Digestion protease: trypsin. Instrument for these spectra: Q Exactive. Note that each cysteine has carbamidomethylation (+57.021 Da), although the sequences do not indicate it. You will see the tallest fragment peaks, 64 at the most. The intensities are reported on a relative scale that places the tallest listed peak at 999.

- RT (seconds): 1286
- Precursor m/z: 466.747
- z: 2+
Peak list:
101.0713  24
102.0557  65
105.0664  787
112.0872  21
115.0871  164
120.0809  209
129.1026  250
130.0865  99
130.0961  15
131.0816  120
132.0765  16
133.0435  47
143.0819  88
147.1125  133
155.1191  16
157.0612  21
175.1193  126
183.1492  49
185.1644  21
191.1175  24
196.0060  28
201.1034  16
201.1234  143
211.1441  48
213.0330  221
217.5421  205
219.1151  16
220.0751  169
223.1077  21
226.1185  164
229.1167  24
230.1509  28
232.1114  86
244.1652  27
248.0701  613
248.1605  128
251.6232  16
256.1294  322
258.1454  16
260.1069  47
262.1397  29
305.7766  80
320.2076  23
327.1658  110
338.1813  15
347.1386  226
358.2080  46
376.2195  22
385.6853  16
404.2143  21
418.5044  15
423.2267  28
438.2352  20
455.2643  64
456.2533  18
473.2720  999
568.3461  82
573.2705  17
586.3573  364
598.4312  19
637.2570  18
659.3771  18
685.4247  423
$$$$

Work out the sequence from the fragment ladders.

The precursor has m/z 466.747 and charge 2+, which gives a neutral mass of 931.479 Da.

The y series is read from the C-terminus and starts from water plus a proton (19.018):
y1 147.1125: +128.0947 = K
y2 248.1605: +101.0480 = T
y3 376.2195: +128.0590 = Q
y4 473.2720: +97.0525 = P
y5 586.3573: +113.0853 = L/I
y6 685.4247: +99.0674 = V
Step from the last y ion to MH+: 247.06 = possibly C(+57.02) + S

In the b series, reading runs from the N-terminus and begins at a proton (1.007):
b2 248.0701: +247.0628 = possibly C(+57.02) + S
b3 347.1386: +99.0685 = V

Combined: [gap 247.0628]VLPQTK. These steps give only the mass of each gap. I and L are not distinguished.

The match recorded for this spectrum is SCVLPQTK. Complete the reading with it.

Gap 247.0628 -> SC(+57.02) (247.063)
Total: 931.480 Da calculated, 931.479 Da from the precursor.

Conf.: very high, 99%
Peaks accounted for:
y4 473.2720
b2 248.0701
y6 685.4247
y5 586.3573
y1-18 129.1026
b3 347.1386
a2 220.0751
internal PQ 226.1185
y1 147.1125
y2 248.1605
internal PQT 327.1658
y1-17 130.0865
internal CV-28 232.1114
y5-18 568.3461
y4-18 455.2643
internal LP-28 183.1492
internal LP 211.1441
internal CV 260.1069
C(cam) immonium 133.0435
y3-18 358.2080
y2-18 230.1509
y7^2 423.2267
Q immonium 101.0713
y3 376.2195